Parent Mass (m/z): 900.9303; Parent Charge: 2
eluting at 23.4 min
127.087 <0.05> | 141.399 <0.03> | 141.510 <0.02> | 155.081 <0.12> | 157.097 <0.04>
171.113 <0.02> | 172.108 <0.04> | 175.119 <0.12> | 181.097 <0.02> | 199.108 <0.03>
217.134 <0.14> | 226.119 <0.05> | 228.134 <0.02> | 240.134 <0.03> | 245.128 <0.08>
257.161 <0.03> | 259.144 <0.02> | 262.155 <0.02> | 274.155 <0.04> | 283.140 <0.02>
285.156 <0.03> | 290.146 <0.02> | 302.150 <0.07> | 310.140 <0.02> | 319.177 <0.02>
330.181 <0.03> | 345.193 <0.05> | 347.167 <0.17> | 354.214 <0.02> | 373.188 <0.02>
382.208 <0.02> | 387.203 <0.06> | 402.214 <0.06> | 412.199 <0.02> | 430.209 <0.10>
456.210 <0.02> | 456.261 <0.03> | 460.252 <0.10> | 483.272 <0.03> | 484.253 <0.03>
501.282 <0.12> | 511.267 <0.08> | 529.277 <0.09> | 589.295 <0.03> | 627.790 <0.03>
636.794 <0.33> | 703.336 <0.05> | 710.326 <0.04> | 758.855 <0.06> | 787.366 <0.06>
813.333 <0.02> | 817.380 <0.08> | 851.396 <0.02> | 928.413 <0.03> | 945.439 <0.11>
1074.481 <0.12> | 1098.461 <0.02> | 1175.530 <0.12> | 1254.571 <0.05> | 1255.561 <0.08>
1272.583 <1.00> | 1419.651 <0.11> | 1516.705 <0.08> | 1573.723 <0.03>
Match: VGAGPFPTEQNNEIGDR (99%)
Mods: none | Formula: C76H117N23O28 | Calculated mass: 1799.8438 Da | Mass error: +1.2 ppm | Explained intensity: 85% | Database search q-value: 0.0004 | Protein match: Adenylosuccinate synthetase (purA, A3DK09) | Location: 272-288 | Measured neutral mass: 1799.846 Da | Stretches of unproven order: none
Fragment ions:
ion	m/z
y11	1272.58
y11^2+	636.79
y3	347.17
int. PF-28	217.13
a6	501.28
y10	1175.53
y1	175.12
int. GP	155.08
y9	1074.48
y8	945.44
y12	1419.65
y4	460.25
b6	529.28
y7	817.38
b6-18	511.27
y11-17	1255.56
y13	1516.71
int. PF	245.13
int. GPF	302.15
y14^2+	787.37
y13^2+	758.86
y11-18	1254.57
int. GP-28	127.09
int. AGP	226.12
y6	703.34
b2	157.10
y12^2+	710.33
y8-17	928.41
b4	285.16
y11-18^2+	627.79
y5	589.30
int. PT	199.11
y14	1573.72
a4	257.16
int. IG	171.11
a5	354.21
b5	382.21
int. GAGP	283.14
b3	228.13
y16^2+	851.40
int. PTEQ	456.21
int. AGPF	373.19
int. PT-18	181.10
y2	290.15

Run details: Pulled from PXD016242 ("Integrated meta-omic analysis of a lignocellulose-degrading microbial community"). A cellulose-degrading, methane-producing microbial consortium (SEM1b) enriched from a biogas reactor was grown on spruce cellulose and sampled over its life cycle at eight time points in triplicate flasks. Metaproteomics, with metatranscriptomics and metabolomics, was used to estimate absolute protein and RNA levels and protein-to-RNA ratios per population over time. Experimental condition: organism: SEM1b microbial consortium (Ruminiclostridium thermocellum, Coprothermobacter proteolyticus, Methanothermobacter thermautotrophicus and others); material: cells from culture; medium: spruce cellulose medium; time: 38 h. The digesting enzyme was trypsin. Peptides were fragmented with HCD and the spectra were recorded on Q Exactive.